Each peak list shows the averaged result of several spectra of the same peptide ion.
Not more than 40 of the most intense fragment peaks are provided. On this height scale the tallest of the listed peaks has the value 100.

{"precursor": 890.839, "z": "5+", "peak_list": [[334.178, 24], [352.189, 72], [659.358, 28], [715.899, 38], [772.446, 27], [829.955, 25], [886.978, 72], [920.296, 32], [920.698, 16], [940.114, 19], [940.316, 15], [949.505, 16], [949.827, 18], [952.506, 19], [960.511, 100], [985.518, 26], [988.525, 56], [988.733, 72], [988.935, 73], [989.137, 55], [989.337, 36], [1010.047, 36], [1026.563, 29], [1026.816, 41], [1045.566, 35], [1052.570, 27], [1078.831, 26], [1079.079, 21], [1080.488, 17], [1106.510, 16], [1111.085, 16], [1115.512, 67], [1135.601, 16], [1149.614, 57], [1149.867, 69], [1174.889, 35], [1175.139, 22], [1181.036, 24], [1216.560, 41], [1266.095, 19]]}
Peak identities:
659.358  y11(2+)
715.899  y12(2+)
772.446  y13(2+)
829.955  y14(2+)
886.978  y15(2+)
960.511  y16(2+)
1010.047  y17(2+)
1045.566  y18(2+)
1111.085  y19(2+)
949.505  y26(3+)
1115.512  b22(2+)
1181.036  b23(2+)
1216.560  b24(2+)
1266.095  b25(2+)
1106.510  b22-H2O(2+)
949.827  y26(3+) 13C
Potential peptides:
1. SLEANN[+0.9840]GHDGTWIAHPGLADTAMAVFNDILGSRKNQLEVMR | 75%
2. SLEAN[+0.9840]NGHDGTWIAHPGLADTAMAVFNDILGSRKNQLEVMR | 15%
From protein: Malate synthase A (aceB, P08997)

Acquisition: In terms of species, the sample is from Escherichia coli. Ions fragmented via HCD.